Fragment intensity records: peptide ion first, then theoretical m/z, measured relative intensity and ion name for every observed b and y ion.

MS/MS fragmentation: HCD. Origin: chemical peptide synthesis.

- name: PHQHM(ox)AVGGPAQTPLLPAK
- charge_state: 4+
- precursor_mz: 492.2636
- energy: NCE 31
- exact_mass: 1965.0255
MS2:
147.113 19.5 "y1", 218.150 5.9 "y2", 235.119 7.4 "b2", 250.622 2.3 "b4(2+)", 292.138 2.9 "b8(3+)", 315.203 60.5 "y3", 319.715 27.6 "y6(2+)", 324.140 8.3 "b5(2+)",
343.496 1.4 "b10(3+)", 359.658 11.1 "b6(2+)", 367.175 2.0 "b11(3+)", 370.239 3.3 "y7(2+)", 409.192 4.9 "b7(2+)", 428.287 13.7 "y4", 437.703 5.1 "b8(2+)", 443.544 1.1 "b13(3+)",
466.214 100.0 "b9(2+)", 500.236 5.6 "b4", 514.740 11.2 "b10(2+)", 541.371 6.9 "y5", 550.259 33.6 "b11(2+)", 614.288 15.2 "b12(2+)", 638.424 46.3 "y6", 664.812 1.9 "b13(2+)",
739.471 9.1 "y7", 817.377 5.5 "b7", 874.399 1.6 "b8", 931.420 6.8 "b9", 1099.510 2.0 "b11"

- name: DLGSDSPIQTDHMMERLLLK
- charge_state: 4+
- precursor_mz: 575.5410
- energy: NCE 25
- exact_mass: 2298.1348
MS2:
147.113 6.2 "y1", 229.118 32.0 "b2", 260.197 1.4 "y2", 286.140 6.0 "b3", 575.644 54.7 "y14(3+)", 585.828 4.2 "y9(2+)", 604.655 27.8 "y15(3+)", 642.997 16.4 "y16(3+)",
672.008 9.7 "y17(3+)", 691.015 100.0 "y18(3+)", 693.865 9.8 "y11(2+)", 728.710 4.0 "y19(3+)", 757.895 19.4 "y12(2+)", 814.437 9.0 "y13(2+)", 862.963 61.5 "y14(2+)", 906.479 12.6 "y15(2+)",
963.992 16.3 "y16(2+)", 1014.474 3.1 "b10"

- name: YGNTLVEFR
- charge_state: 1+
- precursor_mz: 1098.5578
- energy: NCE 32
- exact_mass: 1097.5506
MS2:
175.119 46.9 "y1", 322.187 100.0 "y2", 335.135 13.4 "b3", 436.183 25.4 "b4", 451.230 11.1 "y3", 549.267 24.1 "b5", 648.335 11.4 "b6"

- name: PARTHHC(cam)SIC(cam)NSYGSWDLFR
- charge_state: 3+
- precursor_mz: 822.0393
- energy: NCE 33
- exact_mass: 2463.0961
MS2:
175.119 39.1 "y1", 350.686 43.2 "b6(2+)", 430.701 52.4 "b7(2+)", 435.271 53.3 "y3", 474.217 61.6 "b8(2+)", 530.759 10.1 "b9(2+)", 563.305 72.9 "b5", 610.774 9.3 "b10(2+)",
667.796 30.4 "b11(2+)", 700.364 52.7 "b6", 711.312 12.5 "b12(2+)", 736.378 7.7 "y5", 823.410 25.6 "y6", 880.431 100.0 "y7", 1043.495 53.5 "y8", 1060.510 11.0 "b9",
1130.526 43.1 "y9", 1244.569 27.1 "y10", 1404.600 39.5 "y11"

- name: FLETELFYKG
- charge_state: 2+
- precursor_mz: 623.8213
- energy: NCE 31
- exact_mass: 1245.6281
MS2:
204.134 23.4 "y2", 261.160 54.5 "b2", 367.198 27.6 "y3", 390.202 14.5 "b3", 627.350 19.0 "y5", 857.440 44.8 "y7", 986.483 100.0 "y8", 1099.567 15.6 "y9"